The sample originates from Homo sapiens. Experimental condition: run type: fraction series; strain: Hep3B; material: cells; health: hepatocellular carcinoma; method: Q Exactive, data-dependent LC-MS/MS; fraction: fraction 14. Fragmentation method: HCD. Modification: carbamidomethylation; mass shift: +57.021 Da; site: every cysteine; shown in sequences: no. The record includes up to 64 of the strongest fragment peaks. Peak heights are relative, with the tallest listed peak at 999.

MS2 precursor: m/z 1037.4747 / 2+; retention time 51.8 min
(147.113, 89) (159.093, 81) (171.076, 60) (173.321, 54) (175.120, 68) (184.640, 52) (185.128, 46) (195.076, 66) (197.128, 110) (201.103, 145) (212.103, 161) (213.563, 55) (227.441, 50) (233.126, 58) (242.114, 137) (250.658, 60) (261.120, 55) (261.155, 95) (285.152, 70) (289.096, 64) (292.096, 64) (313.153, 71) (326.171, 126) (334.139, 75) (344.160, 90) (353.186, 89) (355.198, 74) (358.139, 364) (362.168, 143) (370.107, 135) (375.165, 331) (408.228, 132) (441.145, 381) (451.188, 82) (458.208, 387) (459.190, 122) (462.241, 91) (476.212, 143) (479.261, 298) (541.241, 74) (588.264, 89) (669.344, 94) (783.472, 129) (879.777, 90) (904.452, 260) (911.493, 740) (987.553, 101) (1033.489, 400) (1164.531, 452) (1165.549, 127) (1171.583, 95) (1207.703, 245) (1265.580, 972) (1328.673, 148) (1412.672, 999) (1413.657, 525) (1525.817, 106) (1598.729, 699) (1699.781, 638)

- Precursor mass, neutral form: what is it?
  2072.935 Da, the result of (m/z minus 1.00728) times 2.

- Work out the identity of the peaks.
  - Imm-W, 159.093
- y1, 175.120
- int(AL), 185.128
- b2-NH3, 195.076
- b2, 212.103
- int(PYT-H2O), 344.160
- b3-NH3, 358.139
- int(PYT), 362.168
- b3, 375.165
- b4-H2O, 458.208
- b4-NH3, 459.190
- y3, 462.241
- b4, 476.212
- y7, 904.452
- y8, 1033.489
- y9, 1164.531
- y10, 1265.580
- y12, 1598.729
- y13, 1699.781

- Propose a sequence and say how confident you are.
  NPYTWFTMEALEETWR 99%

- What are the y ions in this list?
  y1, y3, y7, y8, y9, y10, y12 and y13.

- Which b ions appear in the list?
  b2, b3 and b4.

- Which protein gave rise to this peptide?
  Spectrin alpha chain, non-erythrocytic 1 (SPTAN1, Q13813), residues 2165 to 2180.